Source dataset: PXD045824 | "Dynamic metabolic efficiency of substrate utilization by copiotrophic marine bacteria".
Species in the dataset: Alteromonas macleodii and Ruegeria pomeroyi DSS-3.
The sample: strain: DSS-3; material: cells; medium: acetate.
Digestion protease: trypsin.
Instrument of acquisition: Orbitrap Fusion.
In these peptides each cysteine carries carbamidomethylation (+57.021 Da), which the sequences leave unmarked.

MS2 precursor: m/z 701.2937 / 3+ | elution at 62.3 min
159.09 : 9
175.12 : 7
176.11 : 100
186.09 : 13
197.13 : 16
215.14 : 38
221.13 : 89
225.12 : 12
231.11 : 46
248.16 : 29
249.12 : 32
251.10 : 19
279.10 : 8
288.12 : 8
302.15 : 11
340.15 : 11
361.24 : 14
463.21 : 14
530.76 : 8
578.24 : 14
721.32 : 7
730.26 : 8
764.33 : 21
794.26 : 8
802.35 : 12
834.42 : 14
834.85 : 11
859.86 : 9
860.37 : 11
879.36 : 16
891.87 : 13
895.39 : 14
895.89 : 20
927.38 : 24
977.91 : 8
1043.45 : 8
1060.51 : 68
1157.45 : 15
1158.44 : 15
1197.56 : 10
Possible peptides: {"FTADYCM[+15.9949]HPEGGCAQLTK": "90%"}
Formula: C88H132N24O30S3
Error: -5.3 ppm
Source protein: Peptide/opine/nickel uptake family ABC transporter, periplasmic substrate-binding protein (SPO2814, Q5LPN4)
Protein positions: 124-141
Observed mass: 2100.859 Da
Stretches of unproven order: D4-M7, P9-E10, G11-Q15, T17-K18
Peak annotations:
159.09 : 9 none
175.12 : 7 none
176.11 : 100 none
186.09 : 13 none
197.13 : 16 int LT-H2O
215.14 : 38 int LT
221.13 : 89 a2
225.12 : 12 none
231.11 : 46 b2-H2O
248.16 : 29 y2
249.12 : 32 b2
251.10 : 19 int DY-CO
279.10 : 8 int DY
288.12 : 8 int TAD
302.15 : 11 b3-H2O
340.15 : 11 none
361.24 : 14 y3
463.21 : 14 none
530.76 : 8 y10++
578.24 : 14 none
721.32 : 7 none
730.26 : 8 none
764.33 : 21 none
794.26 : 8 none
802.35 : 12 none
834.42 : 14 y8
834.85 : 11 none
859.86 : 9 y15-CH4SO++
860.37 : 11 y15-CH4SO++ isotope
879.36 : 16 none
891.87 : 13 y15++
895.39 : 14 none
895.89 : 20 none
927.38 : 24 y16++
977.91 : 8 y17++
1043.45 : 8 none
1060.51 : 68 y10
1157.45 : 15 none
1158.44 : 15 none
1197.56 : 10 y11
Probable second peptide in the scan: EIDYDSVDQCR (2+), giving y1 175.12, y3 463.21, y4 578.24, y6 764.33, y7 879.36, y9 1157.45